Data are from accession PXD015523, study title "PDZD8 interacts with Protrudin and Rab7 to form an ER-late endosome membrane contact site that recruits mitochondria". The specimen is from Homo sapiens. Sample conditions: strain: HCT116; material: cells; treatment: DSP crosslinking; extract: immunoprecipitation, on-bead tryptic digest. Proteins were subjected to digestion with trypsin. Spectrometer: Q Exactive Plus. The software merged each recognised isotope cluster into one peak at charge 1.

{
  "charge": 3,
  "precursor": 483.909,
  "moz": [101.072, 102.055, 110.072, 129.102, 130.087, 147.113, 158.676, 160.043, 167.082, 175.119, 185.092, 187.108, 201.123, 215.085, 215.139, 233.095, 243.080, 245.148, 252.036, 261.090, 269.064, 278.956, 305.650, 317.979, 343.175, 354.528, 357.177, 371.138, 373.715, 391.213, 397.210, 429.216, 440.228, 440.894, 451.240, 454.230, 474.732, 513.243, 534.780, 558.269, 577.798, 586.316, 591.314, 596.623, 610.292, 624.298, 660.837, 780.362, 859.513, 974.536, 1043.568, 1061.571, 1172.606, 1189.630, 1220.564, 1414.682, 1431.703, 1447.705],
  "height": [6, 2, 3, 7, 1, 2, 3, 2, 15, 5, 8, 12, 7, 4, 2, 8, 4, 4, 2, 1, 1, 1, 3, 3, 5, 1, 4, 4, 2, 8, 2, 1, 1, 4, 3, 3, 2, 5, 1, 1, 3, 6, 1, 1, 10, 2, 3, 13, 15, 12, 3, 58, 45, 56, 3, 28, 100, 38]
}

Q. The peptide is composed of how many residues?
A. Residues: 12.

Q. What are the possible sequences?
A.
1. EMQSDLKETGRR - 0.99

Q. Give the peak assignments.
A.
ion	m/z
imm Q	101.072
a1	102.055
y1	175.119
a2	233.095
b2-H2O	243.080
y4++	245.148
b2	261.090
y9+++	354.528
b3-H2O	371.138
y6++	373.715
y11+++	440.894
y10-H2O++	586.316
y11++	660.837
y7	859.513
y8	974.536
y9-H2O	1043.568
y9	1061.571
y10-NH3	1172.606
y10	1189.630